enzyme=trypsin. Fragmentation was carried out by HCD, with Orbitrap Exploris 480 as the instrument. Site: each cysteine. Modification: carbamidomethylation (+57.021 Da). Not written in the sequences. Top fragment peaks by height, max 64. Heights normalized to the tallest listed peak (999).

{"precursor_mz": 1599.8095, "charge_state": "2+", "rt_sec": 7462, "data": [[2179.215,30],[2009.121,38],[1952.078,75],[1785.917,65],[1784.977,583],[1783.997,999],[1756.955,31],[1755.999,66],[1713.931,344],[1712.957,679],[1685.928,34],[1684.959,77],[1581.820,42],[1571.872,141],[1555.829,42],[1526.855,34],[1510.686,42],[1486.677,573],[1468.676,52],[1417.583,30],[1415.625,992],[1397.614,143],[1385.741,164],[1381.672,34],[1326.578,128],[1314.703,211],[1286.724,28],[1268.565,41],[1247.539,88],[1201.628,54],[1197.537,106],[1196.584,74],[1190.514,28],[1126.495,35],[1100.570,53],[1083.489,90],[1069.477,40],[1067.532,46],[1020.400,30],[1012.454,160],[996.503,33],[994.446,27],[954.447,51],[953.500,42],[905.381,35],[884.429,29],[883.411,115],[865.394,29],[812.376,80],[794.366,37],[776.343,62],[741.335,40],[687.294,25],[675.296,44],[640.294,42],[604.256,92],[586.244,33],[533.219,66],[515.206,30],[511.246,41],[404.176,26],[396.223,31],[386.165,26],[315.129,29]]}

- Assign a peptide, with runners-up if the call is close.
  GVTPVIDRDFTIATIIAPAGGIDETAAEGGAEA
Est. probability: 99%

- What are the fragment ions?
  b17+	1783.997
y16+	1415.625
b16+	1712.957
y17+	1486.677
b12+	1314.703
b13+	1385.741
y16-H2O+	1397.614
y7+	604.256
y14+	1247.539
a16+	1684.959
b19+	1952.078
y6+	533.219
a17+	1755.999
y9+	776.343
b11+	1201.628
b10+	1100.570
y8+	675.296
b9+	953.500
internal-PAGGID	511.246
b20+	2009.121
y10+	905.381
y7-H2O+	586.244
internal-PAGGI	396.223
b22+	2179.215
y6-H2O+	515.206
y11+	1020.400
internal-AEGG	315.129
y13+	1190.514
y5+	404.176
y5-H2O+	386.165

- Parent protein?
  Large ribosomal subunit protein bL25 (rplY, Q1MDL8, Rhizobium johnstonii), residues 170 to 202.